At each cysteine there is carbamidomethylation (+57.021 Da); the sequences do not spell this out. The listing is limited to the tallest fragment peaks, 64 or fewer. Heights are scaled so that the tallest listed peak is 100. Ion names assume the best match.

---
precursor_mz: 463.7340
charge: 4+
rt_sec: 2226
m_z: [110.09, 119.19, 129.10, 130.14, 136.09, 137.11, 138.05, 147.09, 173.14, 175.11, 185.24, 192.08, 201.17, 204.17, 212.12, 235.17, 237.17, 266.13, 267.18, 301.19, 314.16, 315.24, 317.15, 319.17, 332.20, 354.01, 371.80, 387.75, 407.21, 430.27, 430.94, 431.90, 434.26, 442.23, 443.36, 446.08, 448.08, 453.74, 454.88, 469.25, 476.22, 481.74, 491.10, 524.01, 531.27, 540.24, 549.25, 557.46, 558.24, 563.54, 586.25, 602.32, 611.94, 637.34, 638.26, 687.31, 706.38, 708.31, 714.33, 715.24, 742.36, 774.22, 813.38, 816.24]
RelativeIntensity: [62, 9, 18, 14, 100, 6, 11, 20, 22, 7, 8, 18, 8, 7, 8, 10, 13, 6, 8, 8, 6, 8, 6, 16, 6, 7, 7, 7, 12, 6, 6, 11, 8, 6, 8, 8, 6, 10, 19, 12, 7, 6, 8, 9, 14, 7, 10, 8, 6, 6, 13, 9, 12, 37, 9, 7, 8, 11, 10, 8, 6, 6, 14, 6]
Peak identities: immonium H = 110.09, y1-H2O = 129.10, immonium Y = 136.09, y1 = 147.09, y2 = 204.17, y4^2+ = 235.17, a2 = 237.17, y3-H2O = 314.16, y6^2+ = 319.17, y3 = 332.20, y7^2+ = 387.75, y4 = 469.25, y5 = 540.24, a5 = 602.32, y11^2+ = 611.94, y6 = 637.34, y6 13C = 638.26
Putative IDs:
- YTVEHSVYVHPAHQGK, 0.99
Modified residues: none
Formula: C84H122N24O24
Monoisotopic mass: 1850.9064 Da
Mass error: +0.3 ppm
Share of listed intensity explained: 45%
Bond coverage: 8 of 15
Neutral mass: 1850.907 Da
Order not fixed by the main ion series: Y1-H5, S6-V9

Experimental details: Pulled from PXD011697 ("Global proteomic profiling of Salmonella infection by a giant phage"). Species sampled: Salmonella phage SPN3US. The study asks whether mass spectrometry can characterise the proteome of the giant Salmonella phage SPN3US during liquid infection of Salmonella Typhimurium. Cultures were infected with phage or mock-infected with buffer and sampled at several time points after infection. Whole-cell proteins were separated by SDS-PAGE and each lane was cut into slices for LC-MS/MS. The sample was digested using trypsin. Run on Orbitrap Fusion Lumos. Fragment m/z values are accurate only to about 0.5.